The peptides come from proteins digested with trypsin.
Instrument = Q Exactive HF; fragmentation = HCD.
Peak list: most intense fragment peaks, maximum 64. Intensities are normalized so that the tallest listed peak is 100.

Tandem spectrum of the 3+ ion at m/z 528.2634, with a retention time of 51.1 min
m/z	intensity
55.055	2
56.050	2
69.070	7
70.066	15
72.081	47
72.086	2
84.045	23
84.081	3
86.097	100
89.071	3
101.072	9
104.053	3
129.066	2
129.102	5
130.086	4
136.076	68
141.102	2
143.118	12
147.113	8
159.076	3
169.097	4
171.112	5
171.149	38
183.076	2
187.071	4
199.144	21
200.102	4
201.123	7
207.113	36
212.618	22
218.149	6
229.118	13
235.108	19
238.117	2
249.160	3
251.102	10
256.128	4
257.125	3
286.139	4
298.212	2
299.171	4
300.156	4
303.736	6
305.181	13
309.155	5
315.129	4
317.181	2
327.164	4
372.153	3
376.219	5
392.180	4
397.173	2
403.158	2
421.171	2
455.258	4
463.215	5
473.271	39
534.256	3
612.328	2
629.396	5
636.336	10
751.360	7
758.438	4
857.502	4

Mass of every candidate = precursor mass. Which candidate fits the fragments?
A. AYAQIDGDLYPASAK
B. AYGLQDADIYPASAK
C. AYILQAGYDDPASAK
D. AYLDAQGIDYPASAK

D, i.e. AYLDAQGIDYPASAK. b and y ions matched to peaks: 7 for A, 7 for B, 6 for C and 10 for D.

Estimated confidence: firm
Fragment annotation: 70.066 = Imm-P; 84.045 = Imm-Q-NH3; 84.081 = Imm-K-NH3; 86.097 = Imm-L/I; 101.072 = Imm-Q; 129.102 = y1-H2O; 130.086 = y1-NH3; 136.076 = Imm-Y; 141.102 = int. PA-CO; 143.118 = int. GI-CO; 147.113 = y1; 159.076 = int. AS; 169.097 = int. PA; 171.112 = int. GI; 187.071 = int. DA; 200.102 = int. AQ; 201.123 = y2-NH3; 207.113 = a2; 218.149 = y2; 229.118 = int. LD; 235.108 = b2; 238.117 = int. PAS-H2O; 256.128 = int. PAS; 257.125 = int. AQG; 286.139 = int. GID; 299.171 = int. QGI; 300.156 = int. LDA; 305.181 = y3; 315.129 = int. DAQ; 327.164 = int. PASA; 372.153 = int. DAQG; 376.219 = y4; 392.180 = int. YLD; 455.258 = y5-H2O; 463.215 = b4; 473.271 = y5; 534.256 = b5; 636.336 = y6; 751.360 = y7
Likely also present: VVVEGVNLVK (2+), giving 199.144 = b2; 298.212 = b3; 629.396 = y6; 758.438 = y7; 857.502 = y8